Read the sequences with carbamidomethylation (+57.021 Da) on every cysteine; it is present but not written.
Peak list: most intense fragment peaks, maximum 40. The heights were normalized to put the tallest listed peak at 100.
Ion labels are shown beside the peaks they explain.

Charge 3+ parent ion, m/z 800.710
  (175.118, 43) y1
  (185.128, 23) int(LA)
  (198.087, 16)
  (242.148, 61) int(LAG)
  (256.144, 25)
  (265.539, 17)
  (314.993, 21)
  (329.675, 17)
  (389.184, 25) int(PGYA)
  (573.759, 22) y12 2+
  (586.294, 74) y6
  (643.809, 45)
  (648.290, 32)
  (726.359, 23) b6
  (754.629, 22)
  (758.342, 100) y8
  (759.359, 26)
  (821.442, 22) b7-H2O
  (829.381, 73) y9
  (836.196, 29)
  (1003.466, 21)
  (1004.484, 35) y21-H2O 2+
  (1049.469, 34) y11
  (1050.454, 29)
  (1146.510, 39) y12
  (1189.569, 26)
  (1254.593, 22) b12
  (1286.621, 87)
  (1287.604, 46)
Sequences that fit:
* SWTIHTLAGTGEPGYAGDGGPAER	strong
Modifications: none
Molecular formula: C104H154N30O36
Explained intensity: 57%
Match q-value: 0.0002
Source protein: Teneurin NHL domain-containing protein (NITMOv2_0861, A0A0K2G8J4)
Position in protein: 14-37
Species: Nitrospira moscoviensis
Measured neutral mass: 2399.108 Da
Residues whose order the peaks leave open: S1-T6, L7-E12, G14-Y15, G17-D18, G19-E23

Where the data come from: The sample analysed here came from Nitrospira moscoviensis. Sample details: run type: fraction series; strain: M-1; genome: NZ_CP011801.1; material: cells; medium: NOB mineral salts medium with nitrite; setting: membrane bioreactor, steady state; extract: soluble protein fraction, high pH reversed-phase fractionated; fraction: high pH fraction 5. The protein sample was treated with trypsin for digestion. Note that the instrument was Q Exactive.